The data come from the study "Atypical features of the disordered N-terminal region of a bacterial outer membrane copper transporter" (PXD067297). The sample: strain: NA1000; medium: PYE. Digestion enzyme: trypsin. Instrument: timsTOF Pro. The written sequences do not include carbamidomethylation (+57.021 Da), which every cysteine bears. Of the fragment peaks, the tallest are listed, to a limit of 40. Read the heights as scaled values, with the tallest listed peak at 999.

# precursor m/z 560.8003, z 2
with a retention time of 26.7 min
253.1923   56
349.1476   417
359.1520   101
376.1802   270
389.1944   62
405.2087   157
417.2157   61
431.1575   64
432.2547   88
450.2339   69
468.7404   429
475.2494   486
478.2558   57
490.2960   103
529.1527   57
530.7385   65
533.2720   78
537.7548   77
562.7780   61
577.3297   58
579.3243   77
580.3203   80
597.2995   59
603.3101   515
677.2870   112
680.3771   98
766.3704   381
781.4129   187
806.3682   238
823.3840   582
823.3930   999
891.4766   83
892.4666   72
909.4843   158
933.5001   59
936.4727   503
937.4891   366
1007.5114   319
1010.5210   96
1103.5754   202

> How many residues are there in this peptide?
10 amino acid residues.

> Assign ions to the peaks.
349.1476: internal-GYQ, 359.1520: y3-NH3, 376.1802: y3, 405.2087: internal-ALGY, 468.7404: y8²⁺, 475.2494: y4, 603.3101: y5, 766.3704: y6, 806.3682: y7-NH3, 823.3930: y7, 936.4727: y8, 1007.5114: y9

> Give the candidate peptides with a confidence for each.
LALGYQVNDK (almost certain)

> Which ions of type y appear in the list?
y3, y4, y5, y6, y7, y8 and y9.

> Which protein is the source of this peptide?
Lipid A 3-O-deacylase PagL (CCNA_03202, A0A0H3CBQ1), residues 164 to 173.

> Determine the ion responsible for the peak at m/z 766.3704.
m/z 766.3704 is labelled y6, which refers to the last 6 residues (YQVNDK), charge 1+.

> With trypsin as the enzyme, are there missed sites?
Missed sites: 0.